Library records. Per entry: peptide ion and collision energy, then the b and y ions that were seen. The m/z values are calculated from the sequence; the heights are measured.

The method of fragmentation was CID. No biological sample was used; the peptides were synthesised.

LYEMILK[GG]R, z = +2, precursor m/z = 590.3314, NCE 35
175.1190:6 "y1+"
277.1547:31 "b2+"
322.2161:2 "y4++"
387.7364:3 "y5++"
406.1973:29 "b3+"
417.2568:61 "y2+"
452.2577:14 "y6++"
503.2755:7 "b7++"
530.3409:100 "y3+"
533.7893:38 "y7++"
537.2377:32 "b4+"
643.4250:50 "y4+"
650.3218:37 "b5+"
763.4059:29 "b6+"
774.4655:58 "y5+"
903.5081:67 "y6+"
1005.5438:17 "b7+"
1066.5714:3 "y7+"

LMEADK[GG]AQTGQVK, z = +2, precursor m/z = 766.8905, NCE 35
245.1318:7 "b2+"
246.1812:7 "y2+"
330.6874:3 "y6++"
374.1744:12 "b3+"
401.6918:2 "b6++"
431.2613:22 "y4+"
437.2104:2 "b7++"
445.2115:4 "b4+"
501.2397:5 "b8++"
532.3090:66 "y5+"
544.7884:13 "y9++"
551.7635:5 "b9++"
560.2385:18 "b5+"
580.3069:19 "y10++"
644.8282:50 "y11++"
660.3675:38 "y6+"
710.3484:62 "y12++"
731.4046:100 "y7+"
802.3763:38 "b6+"
873.4135:18 "b7+"
973.5425:50 "y8+"
1001.4720:27 "b8+"
1088.5695:30 "y9+"
1102.5198:15 "b9+"
1159.6066:44 "y10+"
1287.5997:10 "b11+"
1288.6492:24 "y11+"
1386.6682:24 "b12+"

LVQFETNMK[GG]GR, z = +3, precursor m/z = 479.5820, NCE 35
175.1190:3 "y1+"
213.1598:24 "b2+"
232.1404:9 "y2+"
237.6428:1 "y3++"
303.1630:4 "y4++"
341.2183:9 "b3+"
360.1845:6 "y5++"
410.7083:12 "y6++"
474.2783:6 "y3+"
475.2296:1 "y7++"
488.2867:3 "b4+"
548.7639:43 "y8++"
603.3028:32 "b9++"
612.7932:100 "y9++"
617.3293:5 "b5+"
631.8135:2 "b10++"
662.3273:15 "y10++"
718.3770:3 "b6+"
719.3617:4 "y5+"
820.4094:2 "y6+"
832.4199:2 "b7+"
949.4520:1 "y7+"

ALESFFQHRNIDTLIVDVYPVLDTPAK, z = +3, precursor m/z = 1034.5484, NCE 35
401.2031:2 "b4+"
416.2504:6 "y4+"
420.7449:1 "y8++"
480.7323:2 "b8++"
531.2773:3 "y5+"
551.8108:2 "y10++"
558.7829:4 "b9++"
609.3243:2 "y11++"
615.8044:5 "b10++"
644.3614:5 "y6+"
658.8585:3 "y12++"
672.3464:11 "b11++"
695.3399:4 "b6+"
715.4005:2 "y13++"
729.8599:13 "b12++"
743.4298:3 "y7+"
771.9425:7 "y14++"
780.3837:18 "b13++"
822.4664:9 "y15++"
823.3985:7 "b7+"
836.9257:53 "b14++"
840.4825:47 "y8+"
879.9799:4 "y16++"
893.4678:100 "b15++"
936.5219:5 "y17++"
943.0020:68 "b16++"
960.4574:9 "b8+"
993.5433:6 "y18++"
1000.5154:70 "b17++"
1003.5459:68 "y9+"
1050.0497:36 "b18++"
1071.5939:5 "y19++"
1102.6143:19 "y10+"
1116.5585:3 "b9+"
1131.5813:54 "b19++"
1140.1233:6 "y20++"
1180.1077:3 "b20++"
1204.1526:3 "y21++"
1217.6412:37 "y11+"
1229.6418:4 "b21++"
1230.6014:4 "b10+"
1277.6869:7 "y22++"
1286.1840:5 "b22++"
1316.7096:52 "y12+"
1343.6855:16 "b11+"
1351.2211:6 "y23++"
1394.2212:4 "b24++"
1394.7371:10 "y24++"
1429.7937:15 "y13+"
1458.7124:3 "b12+"
1459.2583:4 "y25++"
1478.2662:3 "b26++"
1542.8778:4 "y14+"
1643.9254:5 "y15+"
1672.8442:1 "b14+"
1758.9524:2 "y16+"

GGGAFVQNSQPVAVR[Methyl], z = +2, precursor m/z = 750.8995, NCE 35
243.1088:3 "b4+"
288.2030:9 "y2+"
359.2401:15 "y3+"
390.1772:13 "b5+"
458.3085:3 "y4+"
489.2456:25 "b6+"
506.7803:3 "y9++"
555.3613:100 "y5+"
556.3146:18 "y10++"
617.3042:13 "b7+"
629.8488:14 "y11++"
665.3673:5 "y12++"
683.4199:25 "y6+"
693.8781:5 "y13++"
722.3888:15 "y14++"
731.3471:7 "b8+"
770.4519:29 "y7+"
818.3792:7 "b9+"
884.4948:46 "y8+"
946.4377:30 "b10+"
1012.5534:63 "y9+"
1043.4905:1 "b11+"
1111.6218:24 "y10+"
1142.5588:12 "b12+"
1213.5961:9 "b13+"
1258.6902:4 "y11+"
1312.6644:13 "b14+"

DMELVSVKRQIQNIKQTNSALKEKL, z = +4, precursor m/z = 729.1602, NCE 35
247.0747:9 "b2+"
260.1969:4 "y2+"
376.1173:19 "b3+"
389.2395:4 "y3+"
489.2014:11 "b4+"
502.2928:3 "y9++"
517.3344:5 "y4+"
529.7868:4 "b9++"
566.3220:3 "y10++"
588.2698:7 "b5+"
593.8161:1 "b10++"
619.3582:1 "y16+++"
630.4185:15 "y5+"
637.6876:4 "b16+++"
650.3581:4 "b11++"
671.3919:12 "y17+++"
675.3018:3 "b6+"
686.9116:7 "y12++"
701.4556:28 "y6+"
709.3844:9 "b18+++"
714.3874:20 "b12++"
738.3951:4 "b19+++"
743.9330:3 "y13++"
747.1130:9 "y19+++"
771.4089:7 "b13++"
774.3702:1 "b7+"
776.1237:100 "y20+++"
788.4876:12 "y7+"
799.7688:5 "b21+++"
807.9623:5 "y14++"
809.1465:65 "y21+++"
827.9509:9 "b14++"
842.4671:8 "b22+++"
846.8412:92 "y22+++"
864.5043:4 "y15++"
885.4813:15 "b23+++"
889.8553:93 "y23+++"
891.9984:23 "b15++"
902.5306:8 "y8+"
928.5336:12 "y16++"
933.5355:3 "y24+++"
956.0276:5 "b16++"
1003.5782:8 "y9+"
1006.5842:4 "y17++"
1063.5730:1 "b18++"
1131.6368:5 "y10+"
1142.6075:1 "b20++"
1199.1495:5 "b21++"
1259.7318:1 "y11+"

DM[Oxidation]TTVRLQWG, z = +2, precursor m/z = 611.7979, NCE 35
262.1186:34 "y2+"
263.0696:12 "b2+"
364.1173:4 "b3+"
390.1772:7 "y3+"
417.2129:1 "b7++"
465.1650:3 "b4+"
480.7667:2 "y8++"
481.2422:7 "b8++"
503.2613:8 "y4+"
554.2844:9 "y9++"
564.2334:6 "b5+"
574.2819:89 "b9++"
659.3624:26 "y5+"
720.3345:16 "b6+"
758.4308:16 "y6+"
833.4186:24 "b7+"
859.4785:10 "y7+"
960.5261:20 "y8+"
961.4772:100 "b8+"

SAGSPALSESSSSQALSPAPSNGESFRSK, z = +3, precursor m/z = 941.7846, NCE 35
303.1299:2 "b4+"
390.2459:1 "y3+"
471.2198:2 "b6+"
554.7727:15 "y10++"
584.3038:2 "b7+"
590.2913:2 "y11++"
624.3464:3 "y5+"
638.8177:19 "y12++"
671.3359:2 "b8+"
682.3337:26 "y13++"
738.8757:4 "y14++"
753.3890:1 "y6+"
800.3785:1 "b9+"
810.4105:3 "y7+"
838.4235:2 "y16++"
881.9396:6 "y17++"
887.4105:5 "b10+"
924.4534:10 "y8+"
925.4556:8 "y18++"
968.9716:8 "y19++"
974.4425:2 "b11+"
1012.4876:18 "y20++"
1077.0089:19 "y21++"
1108.5382:5 "y10+"
1120.5249:60 "y22++"
1177.0669:25 "y23++"
1212.5854:12 "y24++"
1261.1119:100 "y25++"
1276.6281:5 "y12+"
1295.6044:3 "b27++"
1304.6279:4 "y26++"
1333.1387:23 "y27++"
1347.6023:2 "b15+"
1363.6600:3 "y13+"
1460.6864:4 "b16+"
1547.7812:4 "y15+"
1715.8082:2 "b19+"

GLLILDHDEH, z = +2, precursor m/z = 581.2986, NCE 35
284.1969:4 "b3+"
285.1194:1 "y2+"
397.2809:2 "b4+"
439.7038:3 "y7++"
496.2458:6 "y8++"
510.3650:1 "b5+"
537.2052:3 "y4+"
552.7878:2 "y9++"
652.2321:5 "y5+"
762.4509:100 "b7+"
765.3162:10 "y6+"
877.4778:4 "b8+"
878.4003:5 "y7+"
1006.5204:3 "b9+"